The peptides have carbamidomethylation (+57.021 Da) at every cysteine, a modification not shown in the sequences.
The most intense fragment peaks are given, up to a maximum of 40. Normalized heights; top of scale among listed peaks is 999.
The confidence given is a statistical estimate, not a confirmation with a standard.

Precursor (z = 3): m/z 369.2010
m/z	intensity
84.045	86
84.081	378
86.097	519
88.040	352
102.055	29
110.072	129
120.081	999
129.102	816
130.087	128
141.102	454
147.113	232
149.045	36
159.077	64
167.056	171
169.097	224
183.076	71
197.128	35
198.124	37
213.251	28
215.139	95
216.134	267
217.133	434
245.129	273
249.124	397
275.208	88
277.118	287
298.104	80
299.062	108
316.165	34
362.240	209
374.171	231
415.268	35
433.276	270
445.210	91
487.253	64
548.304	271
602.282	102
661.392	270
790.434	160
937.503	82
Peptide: APFEIDASKK
Reliability: near certain, 99%
Mods: none; Elemental formula: C50H80N12O16; Calculated monoisotopic mass: 1104.5815 Da; Explained intensity: 91%; Bond coverage: 8 of 9; Measured neutral mass: 1104.581 Da; Order not fixed by the main ion series: A1-P2
What each peak is:
  147.113 y1
  275.208 y2
  362.240 y3
  433.276 y4
  548.304 y5
  661.392 y6
  790.434 y7
  937.503 y8
  169.097 b2
  316.165 b3
  445.210 b4
  129.102 y1-H2O
  130.087 y1-NH3
  415.268 y4-H2O
  141.102 a2
  159.077 int(AS)
  198.124 int(SK-H2O)
  216.134 int(SK)
  217.133 int(PF-CO)
  245.129 int(PF)
  249.124 int(FE-CO)
  277.118 int(FE)
  374.171 int(PFE)
  487.253 int(PFEI)
  602.282 int(PFEID)
  84.045 imm(E-H2O)
  84.081 imm(K-NH3)
  86.097 imm(L/I)
  88.040 imm(D)
  102.055 imm(E)
  120.081 imm(F)

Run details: The sample was taken from Microbacterium sp. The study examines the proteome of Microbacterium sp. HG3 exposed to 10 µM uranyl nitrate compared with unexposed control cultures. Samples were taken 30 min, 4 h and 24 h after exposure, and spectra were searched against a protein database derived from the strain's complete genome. Conditions of this sample: strain: HG3. Digestion protease: trypsin. These spectra were measured on Q Exactive HF.